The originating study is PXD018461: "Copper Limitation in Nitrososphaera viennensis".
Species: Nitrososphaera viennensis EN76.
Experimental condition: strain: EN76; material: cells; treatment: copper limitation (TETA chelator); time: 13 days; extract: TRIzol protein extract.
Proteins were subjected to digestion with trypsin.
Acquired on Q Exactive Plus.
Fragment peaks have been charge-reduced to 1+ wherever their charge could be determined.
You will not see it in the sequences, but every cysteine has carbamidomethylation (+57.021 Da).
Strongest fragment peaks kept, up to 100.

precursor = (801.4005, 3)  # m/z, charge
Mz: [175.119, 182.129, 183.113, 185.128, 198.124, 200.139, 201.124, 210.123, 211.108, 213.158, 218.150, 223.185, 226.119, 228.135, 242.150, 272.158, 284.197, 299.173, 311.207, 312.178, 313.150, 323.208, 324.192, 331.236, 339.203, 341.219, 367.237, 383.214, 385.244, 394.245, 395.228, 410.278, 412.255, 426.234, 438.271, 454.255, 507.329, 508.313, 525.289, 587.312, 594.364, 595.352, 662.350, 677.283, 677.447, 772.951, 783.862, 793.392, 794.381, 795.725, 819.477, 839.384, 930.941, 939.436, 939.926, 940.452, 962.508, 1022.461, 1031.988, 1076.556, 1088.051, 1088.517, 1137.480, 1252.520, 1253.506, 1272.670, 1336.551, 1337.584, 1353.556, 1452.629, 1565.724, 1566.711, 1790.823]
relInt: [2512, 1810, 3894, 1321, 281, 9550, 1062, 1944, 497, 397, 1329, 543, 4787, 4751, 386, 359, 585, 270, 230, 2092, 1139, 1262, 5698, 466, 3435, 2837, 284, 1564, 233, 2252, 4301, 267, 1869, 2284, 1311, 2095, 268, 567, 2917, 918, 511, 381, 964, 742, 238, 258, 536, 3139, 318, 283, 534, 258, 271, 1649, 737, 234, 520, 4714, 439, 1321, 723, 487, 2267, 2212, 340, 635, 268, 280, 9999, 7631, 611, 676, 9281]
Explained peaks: 175.119 y1; 183.113 internal LS-H2O; 185.128 internal LA; 198.124 internal PQ-CO; 200.139 a2; 201.124 internal LS; 210.123 b2-H2O; 211.108 b2-NH3; 213.158 internal VL; 226.119 internal PQ; 228.135 b2; 242.150 internal QI; 284.197 internal VLA; 312.178 y2; 313.150 internal SPQ; 323.208 b3-H2O; 324.192 b3-NH3; 339.203 internal PQI; 341.219 b3; 383.214 y3; 385.244 internal LALS; 394.245 b4-H2O; 395.228 b4-NH3; 412.255 b4; 426.234 internal LSPQ; 438.271 internal PQIV; 454.255 y4; 507.329 b5-H2O; 508.313 b5-NH3; 525.289 y5; 594.364 b6-H2O; 595.352 b6-NH3; 662.350 y6; 677.283 y13++; 793.392 y7; 795.725 parent-NH3+++; 819.477 b8-H2O; 930.941 b18-NH3++; 939.436 y18++; 1022.461 y10; 1137.480 y11; 1252.520 y12; 1336.551 y13-NH3; 1353.556 y13; 1452.629 y14; 1565.724 y15; 1790.823 y17
Putative peptide: QVLALSPQIVTDDGGDMHAAAHR, probability 0.99
Mods: none; Formula: C101H164N32O34S; Precursor error: -0.5 ppm; Protein's organism: Nitrososphaera viennensis; Measured neutral mass: 2401.180 Da